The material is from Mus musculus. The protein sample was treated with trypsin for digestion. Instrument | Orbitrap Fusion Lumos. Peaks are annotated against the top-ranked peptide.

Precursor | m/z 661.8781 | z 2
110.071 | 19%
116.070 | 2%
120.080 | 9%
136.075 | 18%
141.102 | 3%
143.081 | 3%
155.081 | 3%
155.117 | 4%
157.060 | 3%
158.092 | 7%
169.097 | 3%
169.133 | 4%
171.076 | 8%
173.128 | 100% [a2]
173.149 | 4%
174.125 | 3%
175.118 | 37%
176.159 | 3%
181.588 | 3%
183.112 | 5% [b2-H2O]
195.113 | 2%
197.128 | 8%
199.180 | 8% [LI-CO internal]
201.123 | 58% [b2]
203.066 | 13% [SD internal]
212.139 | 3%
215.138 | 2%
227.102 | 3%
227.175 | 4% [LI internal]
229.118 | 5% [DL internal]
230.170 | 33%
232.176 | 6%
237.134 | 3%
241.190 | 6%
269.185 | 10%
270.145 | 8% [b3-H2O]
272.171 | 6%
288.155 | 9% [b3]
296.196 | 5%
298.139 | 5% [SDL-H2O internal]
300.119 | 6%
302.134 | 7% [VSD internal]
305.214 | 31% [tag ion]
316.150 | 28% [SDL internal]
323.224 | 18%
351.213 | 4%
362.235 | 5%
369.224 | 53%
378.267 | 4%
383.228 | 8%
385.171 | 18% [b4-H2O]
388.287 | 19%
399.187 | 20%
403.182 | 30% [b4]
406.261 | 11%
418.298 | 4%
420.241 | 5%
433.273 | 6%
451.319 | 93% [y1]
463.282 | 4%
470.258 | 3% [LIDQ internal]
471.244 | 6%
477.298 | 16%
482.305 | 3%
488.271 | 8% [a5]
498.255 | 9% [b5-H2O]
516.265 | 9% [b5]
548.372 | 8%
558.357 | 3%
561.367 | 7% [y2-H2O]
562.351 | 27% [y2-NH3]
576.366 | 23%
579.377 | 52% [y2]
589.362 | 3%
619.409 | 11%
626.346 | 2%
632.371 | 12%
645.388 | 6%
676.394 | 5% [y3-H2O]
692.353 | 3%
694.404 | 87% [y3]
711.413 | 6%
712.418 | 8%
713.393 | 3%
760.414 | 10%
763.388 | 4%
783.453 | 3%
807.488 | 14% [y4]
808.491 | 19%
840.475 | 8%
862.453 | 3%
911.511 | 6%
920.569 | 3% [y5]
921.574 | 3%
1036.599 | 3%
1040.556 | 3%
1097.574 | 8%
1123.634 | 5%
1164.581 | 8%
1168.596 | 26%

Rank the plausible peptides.
TVSDLIDQK(+304.21)
Estimated probability: 0.99

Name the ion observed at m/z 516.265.
m/z 516.265 is b5: the first 5 residues (TVSDL), charge 1+.

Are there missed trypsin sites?
None present.

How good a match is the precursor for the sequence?
m/z calculated: 661.8780. Resulting error: +0.2 ppm.

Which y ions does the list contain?
y1, y2, y3, y4 and y5.